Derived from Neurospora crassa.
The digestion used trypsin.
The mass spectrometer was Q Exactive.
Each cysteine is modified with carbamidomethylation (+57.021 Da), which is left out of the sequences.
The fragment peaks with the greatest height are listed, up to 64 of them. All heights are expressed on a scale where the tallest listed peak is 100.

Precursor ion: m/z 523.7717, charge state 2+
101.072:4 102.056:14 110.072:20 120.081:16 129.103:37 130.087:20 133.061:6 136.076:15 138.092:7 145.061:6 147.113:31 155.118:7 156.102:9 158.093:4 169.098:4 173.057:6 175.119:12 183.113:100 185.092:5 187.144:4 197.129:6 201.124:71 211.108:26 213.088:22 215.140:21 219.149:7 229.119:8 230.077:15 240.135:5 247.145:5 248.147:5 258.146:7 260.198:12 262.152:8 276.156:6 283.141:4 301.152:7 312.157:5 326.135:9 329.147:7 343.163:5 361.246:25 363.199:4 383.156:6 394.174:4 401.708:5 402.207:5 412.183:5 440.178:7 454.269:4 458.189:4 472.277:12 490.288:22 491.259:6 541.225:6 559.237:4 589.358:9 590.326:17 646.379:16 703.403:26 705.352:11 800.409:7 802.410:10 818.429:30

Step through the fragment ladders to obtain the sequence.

For the precursor at m/z 523.7717 in charge state 2+, the neutral mass is 1045.529 Da.

Take water plus a proton (19.018) as the start and read the y series from the C-terminus:
y1 147.113: +128.095 = K
y2 260.198: +113.085 = L/I
y3 361.246: +101.048 = T
y4 490.288: +129.042 = E
y5 589.358: +99.070 = V
y6 646.379: +57.021 = G
y7 703.403: +57.024 = G
y8 818.429: +115.026 = D
The whole peptide (MH+) lies 228.11 above the last y ion, matching a gap that fits D + L/I, or E + V, or M + P (order open)

Reading from the N-terminal end, the b series starts at a proton (1.007):
b2 229.119: +228.112 = a gap that fits D + L/I, or E + V, or M + P (order open)
b? 458.189: +229.070 = a gap that fits D + N (order open)

The steps fix <228.112>DGGVETLK, where a mass stands for residues that they leave open. Read L as L or I.

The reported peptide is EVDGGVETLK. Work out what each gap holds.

228.112 Da is EV, whose residues add up to 228.111.
Total: 1045.529 Da calculated, 1045.529 Da from the precursor.

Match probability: 99%
Peaks accounted for: a2 = 201.12, y1-H2O = 129.10, y1 = 147.11, y8 = 818.43, y7 = 703.40, b2-H2O = 211.11, y3 = 361.25, y4 = 490.29, internal-TL = 215.14, y1-NH3 = 130.09, y6 = 646.38, internal-DGG = 230.08, a1 = 102.06, y2 = 260.20, y4-H2O = 472.28, y5 = 589.36, b3-H2O = 326.14, b2 = 229.12, b5-H2O = 440.18, internal-VDGG = 329.15, internal-DG = 173.06, b4-H2O = 383.16, internal-DG-CO = 145.06, internal-TL-H2O = 197.13, internal-GGVE = 343.16, internal-TL-CO = 187.14, b5 = 458.19